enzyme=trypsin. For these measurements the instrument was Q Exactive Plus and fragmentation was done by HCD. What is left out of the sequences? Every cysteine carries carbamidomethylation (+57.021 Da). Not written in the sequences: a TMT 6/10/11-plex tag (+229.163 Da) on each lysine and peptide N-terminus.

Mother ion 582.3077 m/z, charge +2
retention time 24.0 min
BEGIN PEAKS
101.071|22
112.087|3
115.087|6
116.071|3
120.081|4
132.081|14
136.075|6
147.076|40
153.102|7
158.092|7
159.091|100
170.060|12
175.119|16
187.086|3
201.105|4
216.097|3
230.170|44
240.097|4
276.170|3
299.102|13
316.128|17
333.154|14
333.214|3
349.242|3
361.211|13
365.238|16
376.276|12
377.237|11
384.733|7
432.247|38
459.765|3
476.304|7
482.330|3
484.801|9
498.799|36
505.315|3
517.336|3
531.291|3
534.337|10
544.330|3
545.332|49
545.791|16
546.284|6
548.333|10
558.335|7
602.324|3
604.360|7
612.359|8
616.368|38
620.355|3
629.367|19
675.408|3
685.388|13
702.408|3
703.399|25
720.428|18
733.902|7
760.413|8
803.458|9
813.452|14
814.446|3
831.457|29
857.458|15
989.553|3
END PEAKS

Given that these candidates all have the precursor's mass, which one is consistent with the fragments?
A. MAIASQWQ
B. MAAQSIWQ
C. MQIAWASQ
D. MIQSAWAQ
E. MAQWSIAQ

Answer: A
How many b and y ions match? 8 for A, 5 for B, 2 for C, 3 for D and 3 for E.

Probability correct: 99%
Peak labels:
* 159.091 = imm(W)
* 545.332 = b3+
* 230.170 = tag ion
* 147.076 = y1+
* 616.368 = b4+
* 432.247 = b2+
* 831.457 = b6+
* 703.399 = b5+
* 101.071 = imm(Q)
* 316.128 = y2-NH3+
* 813.452 = b6-H2O+
* 333.154 = y2+
* 361.211 = b1+
* 685.388 = b5-H2O+
* 803.458 = a6+
* 517.336 = a3+
* 333.214 = a1+
* 675.408 = a5+
* 216.097 = int. SQ